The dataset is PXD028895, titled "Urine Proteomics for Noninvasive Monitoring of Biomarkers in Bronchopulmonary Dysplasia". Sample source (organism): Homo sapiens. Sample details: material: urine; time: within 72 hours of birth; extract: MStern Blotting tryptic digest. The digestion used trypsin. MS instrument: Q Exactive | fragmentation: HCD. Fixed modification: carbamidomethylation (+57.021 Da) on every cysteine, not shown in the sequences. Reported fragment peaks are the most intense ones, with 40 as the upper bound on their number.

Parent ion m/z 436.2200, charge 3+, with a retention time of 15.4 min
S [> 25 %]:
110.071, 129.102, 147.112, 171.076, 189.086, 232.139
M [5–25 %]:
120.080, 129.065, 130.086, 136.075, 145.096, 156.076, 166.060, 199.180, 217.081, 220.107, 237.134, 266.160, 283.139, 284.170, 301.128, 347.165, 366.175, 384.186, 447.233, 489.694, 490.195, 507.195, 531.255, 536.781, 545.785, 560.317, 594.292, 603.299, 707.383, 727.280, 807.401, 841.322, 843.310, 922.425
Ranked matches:
- TDTD[Dehydrated]GKFLYHK | fair
- TDT[Dehydrated]DGKFLYHK | speculative
Precursor neutral mass: 1305.638 Da
Peak identities (top candidate):
ion	m/z
y(1)	147.112
y(2)	284.170
y(3)	447.233
y(4)	560.317
y(5)	707.383
y(9)++	545.785
y(10)++	603.299
b(2)	217.081
y(1)-H2O	129.102
y(1)-NH3	130.086
y(2)-H2O	266.160
y(9)-H2O++	536.781
y(10)-H2O++	594.292
a(2)	189.086
internal D[Dehydrated]GK	283.139
internal YH	301.128
internal TD[Dehydrated]GK	384.186
Imm-H	110.071
Imm-F	120.080
Imm-Y	136.075